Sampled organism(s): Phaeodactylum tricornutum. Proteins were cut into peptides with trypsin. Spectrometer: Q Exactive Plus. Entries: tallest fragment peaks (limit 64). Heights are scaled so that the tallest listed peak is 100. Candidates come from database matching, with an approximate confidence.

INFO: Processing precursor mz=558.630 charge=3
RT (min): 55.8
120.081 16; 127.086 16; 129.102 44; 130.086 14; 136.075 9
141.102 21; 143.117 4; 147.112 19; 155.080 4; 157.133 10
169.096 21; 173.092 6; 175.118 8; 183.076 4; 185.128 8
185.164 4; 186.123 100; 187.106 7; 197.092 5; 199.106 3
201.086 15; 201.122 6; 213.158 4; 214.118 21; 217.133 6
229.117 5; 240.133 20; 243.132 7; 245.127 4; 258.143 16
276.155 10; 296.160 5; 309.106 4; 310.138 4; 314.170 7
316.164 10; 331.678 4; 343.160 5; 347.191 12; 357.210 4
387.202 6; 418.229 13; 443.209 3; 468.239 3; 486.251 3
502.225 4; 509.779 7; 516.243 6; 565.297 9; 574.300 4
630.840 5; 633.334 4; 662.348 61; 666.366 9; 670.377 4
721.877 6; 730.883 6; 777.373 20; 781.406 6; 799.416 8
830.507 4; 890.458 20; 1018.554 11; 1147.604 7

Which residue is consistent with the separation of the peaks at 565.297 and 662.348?
The step is 97.051; proline (P) has residue mass 97.053 and matches it.

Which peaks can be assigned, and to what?
y1 +K 147.112
y2 +E 276.155
y3 +A 347.191
y4 +A 418.229
y5 +F 565.297
y6 +P 662.348
y6^2+ 331.678
y7 +D 777.373
y8 +L 890.458
y9 +K 1018.554
y9^2+ 509.779
y10 +E 1147.604
y10^2+ 574.300
y11^2+ +L 630.840
y12^2+ +A 666.366
y13^2+ +E 730.883
b2 +NV 214.118
b3 +E 343.160
y1-H2O 129.102
y1-NH3 130.086
y2-H2O 258.143
y13-H2O^2+ 721.877
b2-NH3 197.092
a2 186.123
int AL-CO 157.133
int EA-CO 173.092
int EA-H2O 183.076
int AL 185.128
int EA 201.086
int VE-CO 201.122
int PF-CO 217.133
int VE 229.117
int LE 243.132
int PF 245.127
int EAL-H2O 296.160
int EAL 314.170
int PFA 316.164
int KLD 357.210
int PFAA 387.202
int EALE 443.209
int EKLD 486.251
int PFAAE 516.243
imm(F) 120.081

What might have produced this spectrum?
1) NVEALEKLDPFAAEK (prob. 99%)

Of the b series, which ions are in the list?
b2 and b3.

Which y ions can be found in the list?
y1, y2, y3, y4, y5, y6, y7, y8, y9, y10, y11, y12 and y13.

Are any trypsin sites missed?
Yes, 1: after K7.

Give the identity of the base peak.
m/z 186.123 represents a2, namely the first 2 residues (NV), charge 1+, minus CO.